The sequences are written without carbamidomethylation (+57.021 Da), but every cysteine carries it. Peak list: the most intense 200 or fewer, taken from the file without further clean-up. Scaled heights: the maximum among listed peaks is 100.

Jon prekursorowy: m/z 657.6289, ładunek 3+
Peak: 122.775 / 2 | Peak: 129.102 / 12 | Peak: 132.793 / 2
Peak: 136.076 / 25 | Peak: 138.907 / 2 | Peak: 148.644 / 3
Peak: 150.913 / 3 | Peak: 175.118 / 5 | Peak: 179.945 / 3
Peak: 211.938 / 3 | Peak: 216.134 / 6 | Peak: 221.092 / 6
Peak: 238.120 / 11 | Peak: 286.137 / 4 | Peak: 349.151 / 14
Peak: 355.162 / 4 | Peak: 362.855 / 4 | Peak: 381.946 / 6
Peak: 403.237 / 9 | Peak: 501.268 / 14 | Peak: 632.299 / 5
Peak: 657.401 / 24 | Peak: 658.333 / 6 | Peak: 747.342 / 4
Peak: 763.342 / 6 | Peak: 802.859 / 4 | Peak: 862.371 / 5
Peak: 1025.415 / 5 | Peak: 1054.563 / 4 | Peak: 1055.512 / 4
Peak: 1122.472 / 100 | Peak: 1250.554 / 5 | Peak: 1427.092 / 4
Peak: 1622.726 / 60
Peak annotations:
175.12	y1
403.24	y3
632.30	y5
1025.42	y8
1122.47	y9
1250.55	y10
763.34	y13^2
1622.73	y14
221.09	b2
349.15	b3
802.86	y14-H2O^2
216.13	int(SK)
286.14	int(PST)
501.27	int(PSTSK)
136.08	imm Y
Potential peptides:
- YGQPSTSKPYDDNDLDR (0.99)
Molecular formula: C83H123N23O33; Matched intensity: 71%; Bond coverage: 9 of 16; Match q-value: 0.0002; Protein match: GTPase-activating protein and VPS9 domain-containing protein 1 (LOC113494592, A0A7E5VKT0); Taxon: Trichoplusia ni; Neutral mass: 1969.865 Da; Order not fixed by the main ion series: Y1-G2, S5-S7, Y10-D12, N13-D14, L15-D16

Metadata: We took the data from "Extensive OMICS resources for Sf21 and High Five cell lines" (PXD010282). Species listed for the study: Spodoptera frugiperda and Trichoplusia ni. Sample conditions: strain: High Five; material: cells; extract: tryptic peptides, high pH reversed-phase prefractionated; method: MaxQuant Andromeda peak list, HCD FTMS. Protein digestion was performed with trypsin. Processing: isotope clusters collapsed and converted to charge 1; other peaks left as measured.